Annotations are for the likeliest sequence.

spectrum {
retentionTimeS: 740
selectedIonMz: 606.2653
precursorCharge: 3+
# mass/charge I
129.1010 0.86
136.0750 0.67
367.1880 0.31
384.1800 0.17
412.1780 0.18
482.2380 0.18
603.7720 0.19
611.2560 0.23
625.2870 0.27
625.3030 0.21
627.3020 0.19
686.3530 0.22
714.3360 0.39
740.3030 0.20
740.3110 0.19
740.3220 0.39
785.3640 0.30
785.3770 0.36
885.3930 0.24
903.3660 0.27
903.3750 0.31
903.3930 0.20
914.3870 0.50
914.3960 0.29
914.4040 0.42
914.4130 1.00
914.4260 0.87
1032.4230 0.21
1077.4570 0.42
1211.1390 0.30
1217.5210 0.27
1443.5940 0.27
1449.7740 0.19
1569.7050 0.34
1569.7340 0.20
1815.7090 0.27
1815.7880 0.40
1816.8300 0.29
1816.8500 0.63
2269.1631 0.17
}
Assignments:
y3 367.19
y4 482.24
y5 611.26
y6 740.31
y7 903.38
y8 1032.42
b5 627.30
b6 714.34
b7 785.36
b8 914.41
b9 1077.46
b10++ 603.77
y7-H2O 885.39
b7-H2O++ 384.18
imm(Y) 136.08
Sequence: AHRDFSAEYEEDGKY, confident
Elemental formula: C79H109N21O29 | Calculated mass: 1815.7700 Da | Mass error: +2.2 ppm | Matched intensity: 37% | Cleavages seen: 8 of 14 | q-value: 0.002 | Protein: Apolipoprotein B-100 (APOB, P04114) | Protein positions: 3950-3964 | Protein's organism: Homo sapiens

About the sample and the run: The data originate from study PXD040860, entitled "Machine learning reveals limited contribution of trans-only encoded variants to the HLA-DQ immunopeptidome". organism=Homo sapiens. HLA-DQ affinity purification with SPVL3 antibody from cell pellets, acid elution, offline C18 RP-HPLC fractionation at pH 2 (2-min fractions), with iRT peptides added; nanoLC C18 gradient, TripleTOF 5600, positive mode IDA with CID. Data were acquired on peptides that had not been treated with a protease. The data come from TripleTOF 5600.